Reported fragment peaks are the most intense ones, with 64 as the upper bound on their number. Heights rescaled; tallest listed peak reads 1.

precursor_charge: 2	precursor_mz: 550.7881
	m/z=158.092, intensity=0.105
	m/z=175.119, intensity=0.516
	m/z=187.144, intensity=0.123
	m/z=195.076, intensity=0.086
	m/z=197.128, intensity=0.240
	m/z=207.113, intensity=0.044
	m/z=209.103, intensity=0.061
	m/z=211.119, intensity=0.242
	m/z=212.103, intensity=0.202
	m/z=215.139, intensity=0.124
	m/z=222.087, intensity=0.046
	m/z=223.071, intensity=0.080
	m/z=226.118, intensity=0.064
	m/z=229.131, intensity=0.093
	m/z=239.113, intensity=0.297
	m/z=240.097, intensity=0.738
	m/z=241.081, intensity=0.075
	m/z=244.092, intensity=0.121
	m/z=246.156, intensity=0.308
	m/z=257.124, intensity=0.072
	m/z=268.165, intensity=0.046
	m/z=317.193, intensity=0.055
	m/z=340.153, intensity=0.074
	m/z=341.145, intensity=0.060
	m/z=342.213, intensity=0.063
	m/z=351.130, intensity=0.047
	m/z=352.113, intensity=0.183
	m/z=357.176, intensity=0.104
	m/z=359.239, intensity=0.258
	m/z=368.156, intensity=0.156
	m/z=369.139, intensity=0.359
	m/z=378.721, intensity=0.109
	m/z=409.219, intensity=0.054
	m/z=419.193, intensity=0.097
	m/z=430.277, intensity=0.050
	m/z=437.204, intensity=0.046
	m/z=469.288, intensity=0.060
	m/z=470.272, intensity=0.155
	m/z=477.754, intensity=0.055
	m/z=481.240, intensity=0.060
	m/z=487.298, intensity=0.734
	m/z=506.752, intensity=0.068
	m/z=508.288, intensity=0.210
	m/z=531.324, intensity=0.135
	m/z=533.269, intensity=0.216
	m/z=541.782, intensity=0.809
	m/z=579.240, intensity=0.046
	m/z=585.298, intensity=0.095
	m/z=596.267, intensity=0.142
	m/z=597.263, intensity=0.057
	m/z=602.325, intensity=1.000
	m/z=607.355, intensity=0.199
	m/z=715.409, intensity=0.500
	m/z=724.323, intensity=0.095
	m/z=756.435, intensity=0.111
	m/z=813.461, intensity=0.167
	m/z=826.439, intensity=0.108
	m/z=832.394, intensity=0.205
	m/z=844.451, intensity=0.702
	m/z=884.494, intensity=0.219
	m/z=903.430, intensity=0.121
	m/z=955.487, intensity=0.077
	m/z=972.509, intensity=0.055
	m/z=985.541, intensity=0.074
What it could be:
* QQEIDQLAR | 0.99
Modified residues: none
Calculated mass: 1099.5622 Da
Mass error: -0.5 ppm
Intensity explained: 66%
Bonds covered: 8 of 8
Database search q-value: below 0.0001
Source protein: Heat-inducible transcription repressor HrcA (hrcA, Q5LWF5)
Location: 213-221
Peak identities:
158.092 → y1-NH3
175.119 → y1
229.131 → a2
239.113 → b2-H2O
240.097 → b2-NH3
244.092 → internal-DQ
246.156 → y2
257.124 → b2
342.213 → y3-NH3
357.176 → internal-IDQ
359.239 → y3
368.156 → b3-H2O
369.139 → b3-NH3
469.288 → y4-H2O
470.272 → y4-NH3
477.754 → y8-H2O++
481.240 → b4-H2O
487.298 → y4
541.782 → p-H2O++
585.298 → y5-NH3
596.267 → b5-H2O
602.325 → y5
715.409 → y6
724.323 → b6-H2O
826.439 → y7-H2O
844.451 → y7
955.487 → y8-NH3
972.509 → y8
Further peaks fit a co-eluting peptide: ITAGPQTLAAR (2+), giving b2 215.139, y3 317.193, y4 430.277, y5 531.324, y7 756.435, y8 813.461, y9 884.494, y10 985.541

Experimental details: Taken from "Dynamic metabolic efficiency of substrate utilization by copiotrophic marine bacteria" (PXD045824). Species listed for the study: Alteromonas macleodii and Ruegeria pomeroyi DSS-3. Enzyme used for proteolysis: trypsin. Spectra from Orbitrap Fusion.